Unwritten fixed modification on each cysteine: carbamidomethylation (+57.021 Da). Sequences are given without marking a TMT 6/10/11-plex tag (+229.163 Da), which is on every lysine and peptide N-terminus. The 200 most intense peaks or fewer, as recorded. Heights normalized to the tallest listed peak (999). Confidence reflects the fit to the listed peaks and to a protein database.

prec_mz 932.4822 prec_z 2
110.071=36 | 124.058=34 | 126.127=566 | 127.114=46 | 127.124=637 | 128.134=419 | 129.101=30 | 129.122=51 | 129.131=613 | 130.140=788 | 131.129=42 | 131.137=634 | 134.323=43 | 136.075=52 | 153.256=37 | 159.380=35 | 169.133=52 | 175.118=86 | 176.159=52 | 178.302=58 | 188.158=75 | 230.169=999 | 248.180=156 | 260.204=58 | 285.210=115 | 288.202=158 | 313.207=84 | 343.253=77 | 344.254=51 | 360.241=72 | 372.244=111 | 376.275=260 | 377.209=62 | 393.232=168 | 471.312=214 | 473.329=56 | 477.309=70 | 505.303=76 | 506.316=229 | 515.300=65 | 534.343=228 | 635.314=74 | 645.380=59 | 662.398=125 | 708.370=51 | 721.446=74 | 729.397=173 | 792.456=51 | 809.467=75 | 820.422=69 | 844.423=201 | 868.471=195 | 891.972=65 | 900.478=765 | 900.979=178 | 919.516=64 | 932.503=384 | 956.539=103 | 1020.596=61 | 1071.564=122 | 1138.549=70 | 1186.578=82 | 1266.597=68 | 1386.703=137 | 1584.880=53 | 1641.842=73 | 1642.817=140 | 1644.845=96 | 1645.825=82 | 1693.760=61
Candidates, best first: {"M[Oxidation]TTVDDFFQGTK": "99%"}
Calculated mass: 1862.9490 Da; Mass error: +0.5 ppm; Explained intensity: 64%; Backbone bonds with an ion: 9 of 11; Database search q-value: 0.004; Cleavage: one end was not made by the enzyme; Stretches of unproven order: T3-V4, G10-T11
Peak annotations:
376.275	y1
534.343	y3
662.398	y4
809.467	y5
956.539	y6
1071.564	y7
1186.578	y8
1386.703	y10
377.209	b1
645.380	y4-NH3
515.300	b3-CH4SO
729.397	b5-CH4SO
844.423	b6-CH4SO
900.478	p-CH4SO++
230.169	intact tag
126.127	tag reporter
127.124	tag reporter
128.134	tag reporter
129.131	tag reporter
130.140	tag reporter
131.137	tag reporter
900.979	p-CH4SO++ M+1

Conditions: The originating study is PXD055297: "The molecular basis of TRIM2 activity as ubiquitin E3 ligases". The study covers Homo sapiens and Mus musculus. Proteolysis was carried out with trypsin. Fragmentation: HCD.